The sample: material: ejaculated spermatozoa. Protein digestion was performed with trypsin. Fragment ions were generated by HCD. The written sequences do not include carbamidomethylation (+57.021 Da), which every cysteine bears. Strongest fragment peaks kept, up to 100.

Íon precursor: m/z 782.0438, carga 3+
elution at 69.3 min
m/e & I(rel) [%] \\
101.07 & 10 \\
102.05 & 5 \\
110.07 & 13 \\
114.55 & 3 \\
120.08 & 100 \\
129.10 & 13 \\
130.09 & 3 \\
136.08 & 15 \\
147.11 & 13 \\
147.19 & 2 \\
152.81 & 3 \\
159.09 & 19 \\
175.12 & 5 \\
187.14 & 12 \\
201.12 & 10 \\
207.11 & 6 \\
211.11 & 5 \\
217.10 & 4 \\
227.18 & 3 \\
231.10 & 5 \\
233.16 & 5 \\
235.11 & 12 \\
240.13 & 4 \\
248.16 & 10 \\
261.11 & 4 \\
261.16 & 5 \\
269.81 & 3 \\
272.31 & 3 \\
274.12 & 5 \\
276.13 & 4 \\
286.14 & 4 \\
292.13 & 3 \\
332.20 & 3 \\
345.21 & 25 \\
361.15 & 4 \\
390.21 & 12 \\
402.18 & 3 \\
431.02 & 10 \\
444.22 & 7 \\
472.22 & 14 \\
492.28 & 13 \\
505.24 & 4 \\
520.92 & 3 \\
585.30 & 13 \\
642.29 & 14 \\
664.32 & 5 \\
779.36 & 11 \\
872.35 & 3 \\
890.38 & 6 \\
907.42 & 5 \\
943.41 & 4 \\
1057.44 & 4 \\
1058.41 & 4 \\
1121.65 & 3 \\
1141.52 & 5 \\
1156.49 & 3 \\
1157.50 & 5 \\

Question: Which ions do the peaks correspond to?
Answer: 147.11 (y1+ +K), 248.16 (y2+ +T), 345.21 (y3+ +P), 492.28 (y4+ +F), 664.32 (y6+ +GD), 779.36 (y7+ +D), 907.42 (y8+ +Q), 1141.52 (y10+ +SF), 286.14 (b3+ +(ac)-VSG), 472.22 (b4+ +W), 585.30 (b5+ +L), 129.10 (y1-H2O+), 130.09 (y1-NH3+), 890.38 (y8-NH3+), 211.11 (b2-H2O+), 201.12 (a2+), 444.22 (a4+), 207.11 (internal SF-CO), 217.10 (internal SF-H2O), 231.10 (internal TE), 233.16 (internal FL-CO), 235.11 (internal SF), 261.16 (internal FL), 276.13 (internal FQ), 101.07 (imm(Q)), 102.05 (imm(E)), 120.08 (imm(F)), 159.09 (imm(W))

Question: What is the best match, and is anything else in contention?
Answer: (ac)-VSGWLQTEFLSFQDGDFPTK (99%)

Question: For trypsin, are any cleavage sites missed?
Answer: No missed cleavages.

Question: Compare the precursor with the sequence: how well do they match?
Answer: The calculated m/z equals 782.0426; accordingly, the error equals +1.6 ppm.